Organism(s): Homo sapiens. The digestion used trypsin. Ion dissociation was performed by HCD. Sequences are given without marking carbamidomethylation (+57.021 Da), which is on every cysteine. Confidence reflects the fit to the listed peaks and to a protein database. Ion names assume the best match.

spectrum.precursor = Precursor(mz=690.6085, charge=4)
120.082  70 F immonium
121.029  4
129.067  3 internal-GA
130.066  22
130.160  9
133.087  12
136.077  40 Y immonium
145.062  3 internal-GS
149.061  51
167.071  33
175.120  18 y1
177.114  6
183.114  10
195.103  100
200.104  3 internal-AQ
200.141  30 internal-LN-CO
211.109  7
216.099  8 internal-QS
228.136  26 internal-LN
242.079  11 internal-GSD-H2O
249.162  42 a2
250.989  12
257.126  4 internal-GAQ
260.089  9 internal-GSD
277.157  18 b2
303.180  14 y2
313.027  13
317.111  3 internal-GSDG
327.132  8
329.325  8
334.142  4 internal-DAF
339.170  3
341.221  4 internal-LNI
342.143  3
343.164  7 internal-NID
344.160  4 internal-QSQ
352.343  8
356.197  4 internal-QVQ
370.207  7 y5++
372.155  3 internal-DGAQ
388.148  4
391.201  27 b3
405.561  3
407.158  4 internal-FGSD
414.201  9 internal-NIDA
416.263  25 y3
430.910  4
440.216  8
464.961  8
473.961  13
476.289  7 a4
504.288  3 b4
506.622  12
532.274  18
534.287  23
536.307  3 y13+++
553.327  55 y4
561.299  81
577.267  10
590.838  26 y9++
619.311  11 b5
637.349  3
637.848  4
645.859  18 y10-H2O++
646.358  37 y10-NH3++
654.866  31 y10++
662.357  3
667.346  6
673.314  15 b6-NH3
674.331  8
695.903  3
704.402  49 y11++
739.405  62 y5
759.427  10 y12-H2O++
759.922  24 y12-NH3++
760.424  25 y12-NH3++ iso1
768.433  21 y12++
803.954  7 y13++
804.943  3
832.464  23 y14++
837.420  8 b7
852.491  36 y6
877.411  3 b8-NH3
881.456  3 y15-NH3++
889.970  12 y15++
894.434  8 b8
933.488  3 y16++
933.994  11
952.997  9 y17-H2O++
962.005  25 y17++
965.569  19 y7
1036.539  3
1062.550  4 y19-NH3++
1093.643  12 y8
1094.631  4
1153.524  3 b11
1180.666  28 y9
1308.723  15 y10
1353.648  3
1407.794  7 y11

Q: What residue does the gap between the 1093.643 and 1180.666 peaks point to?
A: Measured gap 87.023 versus residue mass 87.032: a match to serine (S).

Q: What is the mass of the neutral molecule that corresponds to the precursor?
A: 2758.405 Da, obtained as 4 × (m/z − 1.00728).

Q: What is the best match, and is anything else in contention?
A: YLNIDAFGSDGAQVQSQLLWHLQR
Confidence: 99%

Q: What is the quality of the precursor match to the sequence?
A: The deviation from the calculated m/z of 690.6030 is +8.0 ppm.

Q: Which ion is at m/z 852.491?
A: It is y6 at m/z 852.491: the last 6 residues (LWHLQR), charge 1+.

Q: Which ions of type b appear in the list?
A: b2, b3, b4, b5, b7, b8 and b11.